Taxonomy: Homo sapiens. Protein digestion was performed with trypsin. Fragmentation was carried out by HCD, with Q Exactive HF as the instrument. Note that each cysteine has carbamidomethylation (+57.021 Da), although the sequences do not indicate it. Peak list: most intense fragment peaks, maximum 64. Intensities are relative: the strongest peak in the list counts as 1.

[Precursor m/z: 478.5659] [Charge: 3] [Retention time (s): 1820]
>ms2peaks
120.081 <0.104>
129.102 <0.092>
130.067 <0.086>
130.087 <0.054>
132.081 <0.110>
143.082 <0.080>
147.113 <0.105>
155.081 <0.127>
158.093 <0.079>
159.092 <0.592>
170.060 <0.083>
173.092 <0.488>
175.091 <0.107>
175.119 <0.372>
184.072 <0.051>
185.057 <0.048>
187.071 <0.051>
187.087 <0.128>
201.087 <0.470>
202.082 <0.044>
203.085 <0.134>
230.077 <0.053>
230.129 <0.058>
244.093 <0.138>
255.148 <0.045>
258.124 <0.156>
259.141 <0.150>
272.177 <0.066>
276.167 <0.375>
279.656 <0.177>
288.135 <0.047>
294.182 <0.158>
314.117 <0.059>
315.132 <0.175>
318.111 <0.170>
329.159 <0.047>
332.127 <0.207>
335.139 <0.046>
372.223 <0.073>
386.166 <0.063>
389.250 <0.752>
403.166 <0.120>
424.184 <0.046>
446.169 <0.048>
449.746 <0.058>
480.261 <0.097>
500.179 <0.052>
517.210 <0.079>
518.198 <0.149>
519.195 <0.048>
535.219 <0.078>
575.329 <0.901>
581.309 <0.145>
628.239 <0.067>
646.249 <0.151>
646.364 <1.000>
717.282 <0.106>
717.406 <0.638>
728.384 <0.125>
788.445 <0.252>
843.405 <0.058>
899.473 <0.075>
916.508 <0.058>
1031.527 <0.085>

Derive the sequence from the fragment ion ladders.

The precursor appears at m/z 478.5659 with charge 3+; its neutral mass is 1432.676 Da.

The y series goes from the C-terminus, and its starting value is water plus a proton (19.018):
y1 175.119: +156.101 = R
y2 276.167: +101.048 = T
y3 389.250: +113.083 = L/I
y4 575.329: +186.079 = W
y5 646.364: +71.035 = A
y6 717.406: +71.042 = A
y7 788.445: +71.039 = A
y8 916.508: +128.063 = Q
y9 1031.527: +115.019 = D
Step from the final y ion to the whole peptide (MH+): 402.16 = residues not identified by this step

b ladder from the N-terminus, baseline proton = 1.007:
b2 201.087: +200.080 = possibly A + E
b3 332.127: +131.040 = M
b4 403.166: +71.039 = A
b6 646.249: +243.083 = possibly D + Q, or E + N, or G + W
b7 717.282: +71.033 = A

The steps fix (200.080 Da)MADQAAAWLTR, where a mass stands for residues that they leave open. L = Leu or Ile.

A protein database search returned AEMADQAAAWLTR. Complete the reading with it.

200.080 = AE (calculated 200.080)
Total: 1432.677 Da calculated, 1432.676 Da from the precursor.

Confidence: 0.99
Ions assigned:
- y1, 175.119
- y2, 276.167
- y3, 389.250
- y4, 575.329
- y5, 646.364
- y6, 717.406
- y7, 788.445
- y8, 916.508
- y9, 1031.527
- b2, 201.087
- b3, 332.127
- b4, 403.166
- b6, 646.249
- b7, 717.282
- y1-NH3, 158.093
- y2-NH3, 259.141
- y3-NH3, 372.223
- y4-NH3^2+, 279.656
- y8-NH3, 899.473
- y8-H2O^2+, 449.746
- b3-H2O, 314.117
- b5-H2O, 500.179
- b6-H2O, 628.239
- a2, 173.092
- int AA, 143.082
- int MA-CO, 175.091
- int AD, 187.071
- int MA, 203.085
- int AW-CO, 230.129
- int DQ, 244.093
- int AW, 258.124
- int ADQ, 315.132
- int MAD, 318.111
- int AAW, 329.159
- int ADQA, 386.166
- int MADQ, 446.169
- imm(W), 159.092